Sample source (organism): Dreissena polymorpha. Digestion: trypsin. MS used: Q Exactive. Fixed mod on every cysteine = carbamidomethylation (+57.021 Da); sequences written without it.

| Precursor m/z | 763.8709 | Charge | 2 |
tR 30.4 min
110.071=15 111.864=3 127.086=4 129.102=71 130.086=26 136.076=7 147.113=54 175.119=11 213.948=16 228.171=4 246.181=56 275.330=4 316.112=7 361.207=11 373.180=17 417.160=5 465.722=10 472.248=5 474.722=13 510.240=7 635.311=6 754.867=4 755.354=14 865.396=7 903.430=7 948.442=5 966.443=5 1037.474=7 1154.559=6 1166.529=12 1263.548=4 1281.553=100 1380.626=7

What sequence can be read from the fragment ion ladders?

Precursor m/z 763.8709, charge 2+, neutral mass 1525.727 Da.

The y series is read from the C-terminus and starts from water plus a proton (19.018):
y1 147.113: +128.095 = K
y2 246.181: +99.068 = V
y3 361.207: +115.026 = D
y? 1154.559: +793.352 = an unread stretch
What remains between the final y ion and the whole peptide (MH+)? 372.18 = a gap consistent with W + W

b series (read from the N-terminus; start 1.007, a proton):
b? 373.180: +372.173 = a gap consistent with W + W
b? 472.248: +99.068 = V
b? 635.311: +163.063 = Y
b? 865.396: +230.085 = a gap that may be E + T (this step gives no order)
b? 966.443: +101.047 = T
b? 1037.474: +71.031 = A
b? 1166.529: +129.055 = E
b? 1281.553: +115.024 = D
b? 1380.626: +99.073 = V
Last b ion to MH+ minus water: 128.10 = K

Combined: [gap 372.173]VY[gap 230.085]TAEDVK. These steps give only the mass of each gap.

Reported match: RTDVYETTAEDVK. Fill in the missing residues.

Gap 372.173 -> RTD (372.176)
Gap 230.085 -> ET (230.090)
Whole peptide: calculated 1525.726 Da, measured 1525.727.

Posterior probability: 0.99
Marked peaks: 147.11 y(1) +K, 246.18 y(2) +V, 361.21 y(3) +D, 1154.56 y(10), 373.18 b(3) +RTD, 472.25 b(4) +V, 635.31 b(5) +Y, 865.40 b(7) +ET, 966.44 b(8) +T, 1037.47 b(9) +A, 1166.53 b(10) +E, 1281.55 b(11) +D, 1380.63 b(12) +V, 129.10 y(1)-H2O, 130.09 y(1)-NH3, 228.17 y(2)-H2O, 948.44 b(8)-H2O, 474.72 b(8)-H2O^2, 510.24 b(9)-H2O^2, 1263.55 b(11)-H2O, 754.87 precursor-H2O^2, 755.35 precursor-NH3^2, 316.11 int AED, 417.16 int TAED, 136.08 Y immonium